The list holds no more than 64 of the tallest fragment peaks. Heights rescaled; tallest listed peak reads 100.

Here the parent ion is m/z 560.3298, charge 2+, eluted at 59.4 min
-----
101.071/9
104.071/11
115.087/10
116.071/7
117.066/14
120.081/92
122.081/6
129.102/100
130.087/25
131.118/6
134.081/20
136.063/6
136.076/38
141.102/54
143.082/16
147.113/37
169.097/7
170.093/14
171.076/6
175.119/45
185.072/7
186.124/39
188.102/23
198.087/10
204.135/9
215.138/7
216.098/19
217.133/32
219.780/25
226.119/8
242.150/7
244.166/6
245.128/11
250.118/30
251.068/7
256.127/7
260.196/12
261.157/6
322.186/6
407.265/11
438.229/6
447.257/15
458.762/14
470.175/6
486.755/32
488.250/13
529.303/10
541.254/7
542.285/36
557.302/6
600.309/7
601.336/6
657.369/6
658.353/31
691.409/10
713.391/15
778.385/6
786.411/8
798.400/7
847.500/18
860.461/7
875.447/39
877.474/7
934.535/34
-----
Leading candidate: (cam)-KSGVGNIFIK (0.55) or K(cam)SGVGNIFIK (0.35)
Observed mass: 1118.645 Da
Peaks accounted for (first sequence): 129.102 -> y1-H2O, 120.081 -> immonium F, 186.124 -> b1, 147.113 -> y1, 934.535 -> y9, 130.087 -> y1-NH3, 847.500 -> y8, 713.391 -> b7, 458.762 -> y9-H2O++, 260.196 -> y2, 407.265 -> y3, 691.409 -> y6, 256.127 -> b2-NH3, 600.309 -> b6, 860.461 -> b8

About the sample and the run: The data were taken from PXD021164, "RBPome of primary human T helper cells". The sample under study is from Homo sapiens. Experimental condition: material: CD4+ T helper cells (TH0 culture); treatment: UV crosslinking; extract: oligo-dT RNA interactome capture eluate, RNase treated. Proteins were cut into peptides with trypsin. The instrument was Q Exactive HF, and the fragmentation method was HCD.